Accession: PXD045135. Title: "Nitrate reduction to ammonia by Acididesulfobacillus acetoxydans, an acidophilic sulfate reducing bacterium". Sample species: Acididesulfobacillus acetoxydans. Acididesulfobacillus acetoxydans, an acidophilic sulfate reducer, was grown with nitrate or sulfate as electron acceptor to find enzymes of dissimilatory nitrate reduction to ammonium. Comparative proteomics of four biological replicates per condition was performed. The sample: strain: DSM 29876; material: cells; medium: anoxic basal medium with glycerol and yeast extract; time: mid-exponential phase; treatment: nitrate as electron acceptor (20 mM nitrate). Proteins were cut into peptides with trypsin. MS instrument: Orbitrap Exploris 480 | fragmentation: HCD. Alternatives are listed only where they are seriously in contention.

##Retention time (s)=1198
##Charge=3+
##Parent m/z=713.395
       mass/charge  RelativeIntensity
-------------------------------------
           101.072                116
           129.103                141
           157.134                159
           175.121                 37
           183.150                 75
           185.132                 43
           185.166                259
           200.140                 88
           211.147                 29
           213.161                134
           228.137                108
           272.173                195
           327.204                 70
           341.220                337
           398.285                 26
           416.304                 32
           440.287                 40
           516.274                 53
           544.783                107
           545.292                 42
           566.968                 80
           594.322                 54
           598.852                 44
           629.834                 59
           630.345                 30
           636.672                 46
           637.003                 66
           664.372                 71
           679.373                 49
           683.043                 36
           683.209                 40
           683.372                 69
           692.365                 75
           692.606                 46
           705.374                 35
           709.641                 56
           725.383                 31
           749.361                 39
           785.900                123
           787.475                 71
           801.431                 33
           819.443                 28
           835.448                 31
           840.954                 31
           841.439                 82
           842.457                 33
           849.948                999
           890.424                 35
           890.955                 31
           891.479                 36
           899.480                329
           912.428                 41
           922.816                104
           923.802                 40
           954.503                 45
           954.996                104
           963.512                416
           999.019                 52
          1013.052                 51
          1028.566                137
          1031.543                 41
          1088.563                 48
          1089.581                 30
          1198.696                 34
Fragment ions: {"y(3)": 416.30, "y(6)": 787.48, "y(14)(2+)": 801.43, "y(15)(2+)": 849.95, "y(16)(2+)": 899.48, "y(17)(2+)": 963.51, "y(18)(2+)": 1013.05, "b(2)": 213.16, "b(3)": 341.22, "b(4)": 440.29, "y(1)-H2O": 129.10, "y(3)-NH3(2+)": 200.14, "y(12)-NH3(2+)": 692.37, "y(15)-H2O(2+)": 840.95, "y(15)-NH3(2+)": 841.44, "y(16)-NH3(2+)": 890.96, "y(17)-H2O(2+)": 954.50, "y(17)-NH3(2+)": 955.00, "a(2)": 185.17, "VQ internal": 228.14, "VQV internal": 327.20, "immonium Q": 101.07}
Best match: IVQVPSNERGGVDLEELRK - strong
Modified residues: none | Monoisotopic mass: 2137.1491 Da | Explained intensity: 60% | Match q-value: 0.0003 | Protein match: Probable glycine dehydrogenase (decarboxylating) subunit 2 (gcvPB, A0A8S0X104) | Position in protein: 186-204 | Organism: Acididesulfobacillus acetoxydans